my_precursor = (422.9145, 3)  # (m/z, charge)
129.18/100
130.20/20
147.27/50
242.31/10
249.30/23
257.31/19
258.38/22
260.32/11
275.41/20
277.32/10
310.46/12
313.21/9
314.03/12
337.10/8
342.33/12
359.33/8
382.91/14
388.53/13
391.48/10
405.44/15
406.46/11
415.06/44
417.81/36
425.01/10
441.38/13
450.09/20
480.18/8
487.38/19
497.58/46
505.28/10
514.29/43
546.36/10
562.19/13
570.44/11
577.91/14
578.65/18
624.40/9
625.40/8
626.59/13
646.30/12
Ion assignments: {"277.32": "y(4)(2+)", "624.40": "y(5) +A", "505.28": "y(8)(2+) +EKQ", "562.19": "y(9)(2+) +L", "249.30": "b(5)-H2O(2+)"}
Best hit: GSLEKQAKHLR
ID confidence: 0.80
Also possible: KTSTSHKPPRK, probability 0.10
The evidence is split between these peptides.

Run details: The origin of the sample is Mus musculus. Experimental condition: material: retina; genotype: RhoP23H/WT heterozygous; health: retinitis pigmentosa model (autosomal dominant). Cleaved with trypsin. The instrument in this experiment was Orbitrap Fusion Lumos; ions were fragmented by HCD. Fragments were measured at unit resolution, so match them within 0.5 m/z.